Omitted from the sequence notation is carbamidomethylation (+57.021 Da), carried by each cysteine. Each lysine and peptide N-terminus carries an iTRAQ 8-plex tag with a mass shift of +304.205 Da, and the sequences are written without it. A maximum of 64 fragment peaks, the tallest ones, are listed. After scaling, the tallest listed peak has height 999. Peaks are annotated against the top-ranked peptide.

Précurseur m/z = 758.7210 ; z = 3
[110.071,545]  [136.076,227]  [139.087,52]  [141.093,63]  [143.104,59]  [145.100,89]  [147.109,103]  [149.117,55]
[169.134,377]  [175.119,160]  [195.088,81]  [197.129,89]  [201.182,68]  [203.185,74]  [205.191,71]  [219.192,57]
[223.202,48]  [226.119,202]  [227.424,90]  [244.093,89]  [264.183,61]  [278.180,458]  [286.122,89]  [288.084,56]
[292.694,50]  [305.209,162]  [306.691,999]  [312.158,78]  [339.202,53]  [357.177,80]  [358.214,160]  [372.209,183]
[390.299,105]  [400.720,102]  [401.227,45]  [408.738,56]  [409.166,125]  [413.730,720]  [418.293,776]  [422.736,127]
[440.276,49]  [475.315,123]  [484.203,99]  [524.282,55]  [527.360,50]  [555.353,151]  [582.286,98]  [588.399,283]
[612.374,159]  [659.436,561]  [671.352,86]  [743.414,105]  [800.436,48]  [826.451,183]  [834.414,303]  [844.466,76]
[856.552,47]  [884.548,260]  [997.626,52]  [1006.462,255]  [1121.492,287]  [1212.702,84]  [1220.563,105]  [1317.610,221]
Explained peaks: 175.119 -> y1 +R; 524.282 -> y4 +TFT; 671.352 -> y5 +F; 834.414 -> y6 +Y; 1006.462 -> y8 +GD; 1121.492 -> y9 +D; 1220.563 -> y10 +V; 1317.610 -> y11 +P; 418.293 -> b1 +I; 555.353 -> b2 +H; 278.180 -> b2²⁺; 612.374 -> b3 +G; 306.691 -> b3²⁺; 743.414 -> b4 +M; 372.209 -> b4²⁺; 844.466 -> b5 +T; 422.736 -> b5²⁺; 826.451 -> b5-H2O; 413.730 -> b5-H2O²⁺; 390.299 -> a1; 527.360 -> a2; 169.134 -> internal PV-CO; 195.088 -> internal HG; 197.129 -> internal PV; 288.084 -> internal DGD; 312.158 -> internal PVD; 484.203 -> internal PVDGD; 110.071 -> Imm-H; 136.076 -> Imm-Y
Assignment: IHGMTIPVDGDYFTFTR
ID confidence: 99%
Error: -2.0 ppm | Bonds covered: 13 of 16 | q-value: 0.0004 | Measured neutral mass: 2273.141 Da | Order not fixed by the main ion series: G10-D11, T14-T16

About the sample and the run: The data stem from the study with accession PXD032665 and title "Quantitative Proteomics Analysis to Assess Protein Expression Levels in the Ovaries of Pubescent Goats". The sample was sourced from Capra hircus. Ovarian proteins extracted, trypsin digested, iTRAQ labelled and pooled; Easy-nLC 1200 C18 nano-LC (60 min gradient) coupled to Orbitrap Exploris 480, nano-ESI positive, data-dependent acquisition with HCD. Experimental condition: strain: Anhui white goat; material: ovary; itraq mix: prepubertal and pubertal ovaries. Protease: trypsin.